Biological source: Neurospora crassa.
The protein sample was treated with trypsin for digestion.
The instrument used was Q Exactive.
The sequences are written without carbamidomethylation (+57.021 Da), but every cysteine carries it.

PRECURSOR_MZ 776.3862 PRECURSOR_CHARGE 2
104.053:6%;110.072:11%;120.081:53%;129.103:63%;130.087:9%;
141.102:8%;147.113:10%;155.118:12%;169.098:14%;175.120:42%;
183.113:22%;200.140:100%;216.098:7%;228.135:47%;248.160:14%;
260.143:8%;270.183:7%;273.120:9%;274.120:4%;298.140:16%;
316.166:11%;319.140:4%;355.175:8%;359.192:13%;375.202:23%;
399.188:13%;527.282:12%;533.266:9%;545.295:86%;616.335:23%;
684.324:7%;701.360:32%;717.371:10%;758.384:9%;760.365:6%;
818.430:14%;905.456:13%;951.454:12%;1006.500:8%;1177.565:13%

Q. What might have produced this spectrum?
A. NLFGNTSTTAPAETK - secure

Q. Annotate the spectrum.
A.
  120.081 immonium F
  129.103 y1-H2O
  130.087 y1-NH3
  141.102 int AP-CO
  147.113 y1
  169.098 int AP
  200.140 a2
  216.098 int NT
  228.135 b2
  248.160 y2
  273.120 int GNT
  298.140 int PAE
  319.140 int FGN
  359.192 y7++
  375.202 b3
  399.188 int PAET
  527.282 y5-H2O
  545.295 y5
  616.335 y6
  717.371 y7
  818.430 y8
  905.456 y9
  1006.500 y10
  1177.565 y12

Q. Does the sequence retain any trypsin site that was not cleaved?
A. None were missed.

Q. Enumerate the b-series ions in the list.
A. b2 and b3.

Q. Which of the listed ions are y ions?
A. y1, y2, y5, y6, y7, y8, y9, y10 and y12.

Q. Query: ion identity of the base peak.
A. At m/z 200.140 the ion is a2, which denotes the first 2 residues (NL), charge 1+, minus CO.